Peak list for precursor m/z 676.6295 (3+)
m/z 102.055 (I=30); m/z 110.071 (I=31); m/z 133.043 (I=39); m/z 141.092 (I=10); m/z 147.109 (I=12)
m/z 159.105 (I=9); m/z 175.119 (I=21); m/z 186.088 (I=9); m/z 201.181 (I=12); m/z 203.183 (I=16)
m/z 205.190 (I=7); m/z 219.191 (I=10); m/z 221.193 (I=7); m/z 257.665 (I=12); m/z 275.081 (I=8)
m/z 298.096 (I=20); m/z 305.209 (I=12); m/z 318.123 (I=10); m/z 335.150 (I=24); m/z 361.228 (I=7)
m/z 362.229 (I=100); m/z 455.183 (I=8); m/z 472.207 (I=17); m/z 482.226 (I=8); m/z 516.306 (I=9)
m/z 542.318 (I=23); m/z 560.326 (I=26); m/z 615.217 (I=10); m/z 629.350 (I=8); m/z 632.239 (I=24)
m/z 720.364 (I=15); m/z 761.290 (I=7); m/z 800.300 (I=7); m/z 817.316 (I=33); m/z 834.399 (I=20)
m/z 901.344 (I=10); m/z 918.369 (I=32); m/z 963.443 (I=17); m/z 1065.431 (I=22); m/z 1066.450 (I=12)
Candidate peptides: {"[iTRAQ8plex]-GPTC[Carbamidomethyl]NEFTGQC[Carbamidomethyl]HC[Carbamidomethyl]R": 0.99}
Modified residues: an iTRAQ 8-plex tag on the N-terminus, carbamidomethylation on C4, carbamidomethylation on C11 and carbamidomethylation on C13 | Formula: C74[13C]7H126N27[15N]O27S3 | Precursor mass error: -2.4 ppm | Cleavages seen: 11 of 13 | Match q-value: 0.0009 | Observed mass: 2026.867 Da | Order not shown by the fragments: P2-T3, G9-Q10
Marked peaks: 102.06 = immonium E | 110.07 = immonium H | 133.04 = immonium C(cam) | 175.12 = y1 | 186.09 = internal-GQ | 275.08 = internal-C[Carbamidomethyl]N | 298.10 = internal-C[Carbamidomethyl]H | 318.12 = y2-17 | 335.15 = y2 | 362.23 = b1 | 455.18 = y3-17 | 472.21 = y3 | 542.32 = b3-18 | 560.33 = b3 | 615.22 = y4-17 | 632.24 = y4 | 720.36 = b4 | 800.30 = y6-17 | 817.32 = y6 | 834.40 = b5 | 901.34 = y7-17 | 918.37 = y7 | 963.44 = b6 | 1065.43 = y8

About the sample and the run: This sample is of Capra hircus origin. Experimental condition: strain: Anhui white goat; material: ovary; itraq mix: prepubertal and pubertal ovaries. The digesting enzyme was trypsin. Note that the instrument was Q Exactive HF.